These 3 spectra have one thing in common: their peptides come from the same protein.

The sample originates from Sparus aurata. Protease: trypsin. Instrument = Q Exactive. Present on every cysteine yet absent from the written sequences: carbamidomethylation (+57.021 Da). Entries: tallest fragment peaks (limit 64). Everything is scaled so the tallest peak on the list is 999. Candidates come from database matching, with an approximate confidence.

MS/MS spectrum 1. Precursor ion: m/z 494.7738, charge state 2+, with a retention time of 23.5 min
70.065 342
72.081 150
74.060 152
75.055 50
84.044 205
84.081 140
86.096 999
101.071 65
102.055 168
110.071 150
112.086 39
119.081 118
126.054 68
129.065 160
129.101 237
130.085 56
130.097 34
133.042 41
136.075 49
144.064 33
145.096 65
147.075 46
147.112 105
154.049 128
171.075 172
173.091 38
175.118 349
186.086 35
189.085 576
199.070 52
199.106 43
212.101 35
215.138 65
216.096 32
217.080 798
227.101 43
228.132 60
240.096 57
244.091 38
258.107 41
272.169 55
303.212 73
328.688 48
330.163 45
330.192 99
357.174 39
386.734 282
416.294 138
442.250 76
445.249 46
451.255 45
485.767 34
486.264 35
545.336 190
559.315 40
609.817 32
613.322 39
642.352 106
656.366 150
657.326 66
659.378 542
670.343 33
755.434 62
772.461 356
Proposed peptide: SEINELKR (0.99)
Peaks accounted for:
immonium E-H2O	84.044
immonium K-NH3	84.081
immonium L/I	86.096
immonium E	102.055
immonium R-NH3	112.086
y1	175.118
a2	189.085
b2-H2O	199.070
int NE-CO	216.096
b2	217.080
int IN	228.132
int NE	244.091
y2	303.212
b3	330.163
y5++	330.192
int EIN	357.174
y6++	386.734
y3	416.294
y7-H2O++	442.250
y7++	451.255
prec-H2O++	485.767
prec-H2O++ isotope	486.264
y4	545.336
y5-NH3	642.352
y5	659.378
y6-NH3	755.434
y6	772.461

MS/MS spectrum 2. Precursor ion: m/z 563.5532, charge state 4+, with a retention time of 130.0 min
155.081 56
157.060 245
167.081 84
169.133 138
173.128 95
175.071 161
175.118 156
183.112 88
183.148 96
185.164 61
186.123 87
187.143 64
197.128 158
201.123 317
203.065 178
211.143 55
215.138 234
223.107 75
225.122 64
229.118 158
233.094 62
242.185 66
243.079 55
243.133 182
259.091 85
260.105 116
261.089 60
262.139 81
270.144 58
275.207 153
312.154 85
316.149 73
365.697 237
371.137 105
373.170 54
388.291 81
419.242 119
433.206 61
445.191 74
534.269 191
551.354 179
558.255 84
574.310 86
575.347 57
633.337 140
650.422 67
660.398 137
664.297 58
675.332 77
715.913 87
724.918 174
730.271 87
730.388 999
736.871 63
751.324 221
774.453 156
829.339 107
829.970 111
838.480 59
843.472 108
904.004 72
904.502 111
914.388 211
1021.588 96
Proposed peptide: SDLEMQVEGLKEELVYLKK (0.99)
Peaks accounted for:
a2	175.071
b2	203.065
y2	275.207
b3	316.149
y3	388.291
b4	445.191
y4	551.354
y9++	575.347
y5	650.422
y11++	660.398
y12-H2O++	715.913
y12++	724.918
y13++	774.453
y14-NH3++	829.970
y14++	838.480
y15++	904.004
y15++ isotope	904.502
b8-H2O	914.388
y8	1021.588

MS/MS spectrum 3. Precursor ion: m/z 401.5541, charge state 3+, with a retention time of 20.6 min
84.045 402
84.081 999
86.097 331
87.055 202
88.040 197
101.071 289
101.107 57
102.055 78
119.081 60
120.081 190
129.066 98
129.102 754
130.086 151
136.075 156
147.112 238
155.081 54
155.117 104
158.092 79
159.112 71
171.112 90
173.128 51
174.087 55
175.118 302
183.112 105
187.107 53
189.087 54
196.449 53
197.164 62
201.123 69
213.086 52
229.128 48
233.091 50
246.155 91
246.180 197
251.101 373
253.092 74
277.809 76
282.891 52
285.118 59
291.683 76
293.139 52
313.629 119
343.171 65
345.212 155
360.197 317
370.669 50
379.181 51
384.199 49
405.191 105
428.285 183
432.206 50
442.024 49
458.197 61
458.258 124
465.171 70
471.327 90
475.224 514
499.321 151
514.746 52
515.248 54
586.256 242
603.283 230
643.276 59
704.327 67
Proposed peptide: KISVATQDNAR (0.99)
Peaks accounted for:
immonium Q-NH3	84.045
immonium K-NH3	84.081
immonium L/I	86.097
immonium N	87.055
immonium D	88.040
immonium Q	101.071
a1	101.107
y1-NH3	158.092
y1	175.118
y2-NH3	229.128
y2	246.155
b6-H2O++	291.683
y5-H2O++	293.139
y3-NH3	343.171
y3	360.197
y7-H2O++	379.181
b4	428.285
y4-NH3	458.197
a5	471.327
y4	475.224
b5	499.321
y5-NH3	586.256
y5	603.283
y6	704.327

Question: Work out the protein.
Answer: Keratin 97 (LOC115578798, A0A671TRP5).

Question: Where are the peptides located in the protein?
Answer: KISVATQDNAR (127-137), SDLEMQVEGLKEELVYLKK (185-203), SEINELKR (282-289).

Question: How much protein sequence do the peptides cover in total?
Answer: The peptides cover 38 of the 430 residues, i.e. 9%.